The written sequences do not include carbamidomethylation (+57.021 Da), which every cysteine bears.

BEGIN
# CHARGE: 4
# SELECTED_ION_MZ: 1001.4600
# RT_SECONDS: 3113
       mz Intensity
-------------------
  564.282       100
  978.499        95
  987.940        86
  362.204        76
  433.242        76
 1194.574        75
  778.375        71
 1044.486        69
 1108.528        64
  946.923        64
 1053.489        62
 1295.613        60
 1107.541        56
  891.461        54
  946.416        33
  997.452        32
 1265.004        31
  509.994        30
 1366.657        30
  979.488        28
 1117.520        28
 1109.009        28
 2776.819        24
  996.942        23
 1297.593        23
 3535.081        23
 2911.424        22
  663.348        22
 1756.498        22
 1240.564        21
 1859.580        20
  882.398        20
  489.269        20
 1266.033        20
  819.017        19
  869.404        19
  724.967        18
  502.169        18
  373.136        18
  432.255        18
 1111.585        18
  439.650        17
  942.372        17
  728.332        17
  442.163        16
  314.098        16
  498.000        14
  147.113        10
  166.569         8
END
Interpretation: EDNTFKDRPSESDELQTIQEDSAATSESLDVMASQK via the M+1 peak
Estimated confidence: probable
Formula: C163H261N45O70S
Calculated monoisotopic mass: 4000.7968 Da
Protein match: Myelin basic protein (MBP, P02686)
Protein's organism: Homo sapiens
Observed mass: 4001.811 Da (M+1 peak)
Peak annotations:
147.113  y1
362.204  y3
373.136  internal-QED
433.242  y4
442.163  b4-H2O
564.282  y5
663.348  y6
778.375  y7
882.398  b15++
891.461  y8
946.416  b16++
946.923  b16++ isotope
978.499  y9
987.940  b17-H2O++
996.942  b17++
997.452  b17++ isotope
1044.486  b18-H2O++
1053.489  b18++
1107.541  y10
1108.528  b19-H2O++
1109.009  b19-NH3++
1117.520  b19++
1194.574  y11
1295.613  y12
1366.657  y13

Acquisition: The origin of the sample is Homo sapiens. Peptides were produced with trypsin as the protease. The fragments were produced by HCD.